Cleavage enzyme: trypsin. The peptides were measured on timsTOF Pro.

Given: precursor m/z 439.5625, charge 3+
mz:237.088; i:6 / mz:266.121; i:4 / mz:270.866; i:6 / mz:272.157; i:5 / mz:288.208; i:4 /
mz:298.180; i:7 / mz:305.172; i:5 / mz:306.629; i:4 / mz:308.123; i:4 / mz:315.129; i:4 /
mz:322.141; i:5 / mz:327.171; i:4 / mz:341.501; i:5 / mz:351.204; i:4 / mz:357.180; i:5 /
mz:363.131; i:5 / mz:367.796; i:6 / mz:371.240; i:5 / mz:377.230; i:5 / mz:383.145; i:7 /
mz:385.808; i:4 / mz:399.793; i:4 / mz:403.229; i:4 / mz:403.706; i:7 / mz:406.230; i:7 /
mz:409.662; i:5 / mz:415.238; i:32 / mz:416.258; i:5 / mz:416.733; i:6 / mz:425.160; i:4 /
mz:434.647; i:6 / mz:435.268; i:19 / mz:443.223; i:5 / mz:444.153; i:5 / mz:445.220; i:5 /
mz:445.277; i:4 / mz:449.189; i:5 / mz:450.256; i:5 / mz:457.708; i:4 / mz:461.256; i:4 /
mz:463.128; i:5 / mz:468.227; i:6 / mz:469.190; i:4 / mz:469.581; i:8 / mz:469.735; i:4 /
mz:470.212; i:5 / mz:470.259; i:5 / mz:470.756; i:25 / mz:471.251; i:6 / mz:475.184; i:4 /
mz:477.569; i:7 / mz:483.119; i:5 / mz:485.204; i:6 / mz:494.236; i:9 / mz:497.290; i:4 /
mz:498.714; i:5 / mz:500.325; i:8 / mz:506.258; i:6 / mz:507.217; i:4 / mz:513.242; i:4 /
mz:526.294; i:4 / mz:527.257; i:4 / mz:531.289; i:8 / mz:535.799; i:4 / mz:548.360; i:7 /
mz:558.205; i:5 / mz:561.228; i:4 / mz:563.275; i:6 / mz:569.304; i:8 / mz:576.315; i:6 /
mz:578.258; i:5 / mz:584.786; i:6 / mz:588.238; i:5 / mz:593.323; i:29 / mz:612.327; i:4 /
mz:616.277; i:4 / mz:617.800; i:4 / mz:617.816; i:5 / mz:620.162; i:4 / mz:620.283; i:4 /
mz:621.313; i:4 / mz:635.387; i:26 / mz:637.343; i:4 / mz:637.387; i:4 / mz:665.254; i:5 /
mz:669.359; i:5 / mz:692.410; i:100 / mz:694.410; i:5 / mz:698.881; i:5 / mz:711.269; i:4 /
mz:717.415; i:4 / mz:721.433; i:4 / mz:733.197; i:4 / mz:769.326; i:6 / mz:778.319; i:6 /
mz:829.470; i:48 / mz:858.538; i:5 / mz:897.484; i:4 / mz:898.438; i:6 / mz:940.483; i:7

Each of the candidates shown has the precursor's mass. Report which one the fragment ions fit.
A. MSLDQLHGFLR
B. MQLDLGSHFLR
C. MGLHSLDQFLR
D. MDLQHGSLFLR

D; MDLQHGSLFLR.

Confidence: firm, 99%
Identified fragments:
y2: 288.208
int(DLQ): 357.180
y7-H2O^2: 406.230
y7^2: 415.238
y3: 435.268
b4-H2O: 470.212
y8-H2O^2: 470.259
y8-NH3^2: 470.756
int(DLQH): 494.236
y9^2: 535.799
y4: 548.360
b10-NH3^2: 563.275
y10^2: 593.323
y5: 635.387
y6: 692.410
b7: 769.326
y7: 829.470
y8-NH3: 940.483